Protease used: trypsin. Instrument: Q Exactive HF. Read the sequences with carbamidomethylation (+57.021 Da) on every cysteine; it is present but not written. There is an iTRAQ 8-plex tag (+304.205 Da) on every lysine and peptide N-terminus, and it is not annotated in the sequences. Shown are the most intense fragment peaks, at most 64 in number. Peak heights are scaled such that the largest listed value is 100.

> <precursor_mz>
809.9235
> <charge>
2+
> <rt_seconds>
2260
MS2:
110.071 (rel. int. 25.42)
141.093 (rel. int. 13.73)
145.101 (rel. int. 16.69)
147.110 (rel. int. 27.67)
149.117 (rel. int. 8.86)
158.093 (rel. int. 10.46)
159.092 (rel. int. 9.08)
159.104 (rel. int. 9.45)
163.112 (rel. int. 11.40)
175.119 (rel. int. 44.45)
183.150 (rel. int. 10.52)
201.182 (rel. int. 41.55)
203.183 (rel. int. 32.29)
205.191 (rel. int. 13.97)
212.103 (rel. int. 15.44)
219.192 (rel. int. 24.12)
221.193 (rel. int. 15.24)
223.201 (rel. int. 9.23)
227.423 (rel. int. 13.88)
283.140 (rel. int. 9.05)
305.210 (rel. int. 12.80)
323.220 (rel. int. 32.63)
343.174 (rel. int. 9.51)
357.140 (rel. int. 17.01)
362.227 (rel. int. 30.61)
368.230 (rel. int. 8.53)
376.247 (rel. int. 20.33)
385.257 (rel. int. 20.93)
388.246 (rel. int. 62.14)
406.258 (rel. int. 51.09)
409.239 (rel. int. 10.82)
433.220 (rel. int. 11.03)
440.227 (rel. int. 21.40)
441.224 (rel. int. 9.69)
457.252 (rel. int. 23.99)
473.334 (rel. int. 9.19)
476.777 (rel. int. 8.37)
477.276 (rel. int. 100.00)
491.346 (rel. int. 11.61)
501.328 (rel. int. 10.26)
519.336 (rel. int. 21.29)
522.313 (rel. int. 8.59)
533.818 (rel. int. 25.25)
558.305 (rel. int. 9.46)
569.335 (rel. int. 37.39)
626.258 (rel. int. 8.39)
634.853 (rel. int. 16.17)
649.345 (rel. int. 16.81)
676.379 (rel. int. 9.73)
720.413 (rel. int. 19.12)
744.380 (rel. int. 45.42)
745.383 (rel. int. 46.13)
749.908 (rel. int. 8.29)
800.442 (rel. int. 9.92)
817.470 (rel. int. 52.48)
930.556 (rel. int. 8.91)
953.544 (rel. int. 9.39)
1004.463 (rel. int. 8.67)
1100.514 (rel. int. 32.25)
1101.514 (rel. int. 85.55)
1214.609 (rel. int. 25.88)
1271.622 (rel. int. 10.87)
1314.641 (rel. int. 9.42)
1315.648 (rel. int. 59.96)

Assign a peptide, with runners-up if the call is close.
TLPGSDWTPNAR 99%

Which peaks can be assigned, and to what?
y1 +R 175.119, y4 +PNA 457.252, y5 +T 558.305, y6 +W 744.380, y10 1100.514, b1 +T 406.258, y1-NH3 158.093, y3-NH3 343.174, y4-NH3 440.227, a2 491.346, internal PNA 283.140, internal PGSD 357.140, Imm-W 159.092, tag ion 305.210

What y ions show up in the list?
y1, y4, y5, y6 and y10.

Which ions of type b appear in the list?
b1.

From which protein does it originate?
Methionine--tRNA ligase, cytoplasmic (MARS1, A0A8C2S5D8), residues 468 to 479.